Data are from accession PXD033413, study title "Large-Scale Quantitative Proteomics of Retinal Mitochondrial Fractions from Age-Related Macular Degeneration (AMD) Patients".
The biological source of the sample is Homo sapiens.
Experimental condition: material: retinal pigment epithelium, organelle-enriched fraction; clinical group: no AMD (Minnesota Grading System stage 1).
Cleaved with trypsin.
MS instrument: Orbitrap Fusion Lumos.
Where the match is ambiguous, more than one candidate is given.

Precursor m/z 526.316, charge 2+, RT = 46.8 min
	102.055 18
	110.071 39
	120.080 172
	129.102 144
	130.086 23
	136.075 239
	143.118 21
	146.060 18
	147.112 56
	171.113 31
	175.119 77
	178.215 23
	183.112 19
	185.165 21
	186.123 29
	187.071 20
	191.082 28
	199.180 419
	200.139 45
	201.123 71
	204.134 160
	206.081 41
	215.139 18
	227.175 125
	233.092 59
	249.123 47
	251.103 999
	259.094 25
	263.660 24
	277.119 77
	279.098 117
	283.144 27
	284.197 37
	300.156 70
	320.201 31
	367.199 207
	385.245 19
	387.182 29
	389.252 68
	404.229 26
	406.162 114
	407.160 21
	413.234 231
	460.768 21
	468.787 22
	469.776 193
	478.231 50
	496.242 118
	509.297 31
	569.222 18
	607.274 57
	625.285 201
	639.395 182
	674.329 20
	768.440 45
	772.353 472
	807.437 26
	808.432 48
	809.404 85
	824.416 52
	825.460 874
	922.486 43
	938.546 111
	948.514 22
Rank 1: LLGELHTLR
P(correct): 0.99
Molecular formula: C47H82N14O13; Monoisotopic mass: 1050.6186 Da; Bonds covered: 7 of 8; Source protein: Pericentriolar material 1 protein (PCM1, Q15154); Protein's organism: Homo sapiens; Precursor neutral mass: 1050.617 Da; Residues whose order the peaks leave open: T7-L8
Peak assignments: [(825.460, "y7"), (199.180, "a2"), (413.234, "b4"), (469.776, "y8(2+)"), (639.395, "y5"), (227.175, "b2"), (938.546, "y8"), (175.119, "y1"), (300.156, "int LGE"), (389.252, "y3"), (808.432, "y7-NH3"), (768.440, "y6"), (110.071, "immonium H"), (284.197, "b3"), (320.201, "y5(2+)"), (404.229, "y7-H2O(2+)"), (263.660, "y4(2+)"), (460.768, "y8-H2O(2+)"), (385.245, "a4"), (102.055, "immonium E")]
Looks chimeric with: DYFEEYGK/2 at m/z 525.72, with y1 147.112, y2 204.134, b2 279.098, y3 367.199, y4 496.242, y5 625.285, y6 772.353